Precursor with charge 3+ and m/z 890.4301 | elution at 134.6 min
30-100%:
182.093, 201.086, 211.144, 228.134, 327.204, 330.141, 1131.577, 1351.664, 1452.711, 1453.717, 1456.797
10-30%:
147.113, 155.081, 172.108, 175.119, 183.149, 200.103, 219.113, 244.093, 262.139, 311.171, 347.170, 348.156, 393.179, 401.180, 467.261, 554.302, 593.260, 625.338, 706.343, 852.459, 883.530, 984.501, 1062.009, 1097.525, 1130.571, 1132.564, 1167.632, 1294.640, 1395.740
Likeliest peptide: QAFAELESC(+57.02)LMDREVALLAEMDK, probability 90%
Modifications: carbamidomethylation on C9
Formula: C113H185N29O39S3
Theoretical neutral mass: 2668.2547 Da
Precursor mass error: +5.2 ppm
Cleavages seen: 8 of 22
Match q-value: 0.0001
Protein match: Spermatogenesis-associated serine-rich protein 2 (SPATS2, Q86XZ4)
Ion assignments: 147.113 (y(1)) | 172.108 (a(2)) | 182.093 (b(2)-18) | 200.103 (b(2)) | 262.139 (y(2)) | 330.141 (b(3)-17) | 347.170 (b(3)) | 348.156 (int(FAE)) | 393.179 (y(3)) | 401.180 (b(4)-17) | 593.260 (y(5)) | 706.343 (y(6)) | 1062.009 (y(18)^2+)

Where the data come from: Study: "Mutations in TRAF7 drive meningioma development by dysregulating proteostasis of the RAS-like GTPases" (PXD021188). This sample is of Homo sapiens origin. Sample conditions: material: primary meningeal cells; extract: tryptic digest, total proteome. The protease used was trypsin. Instrument: Q Exactive HF.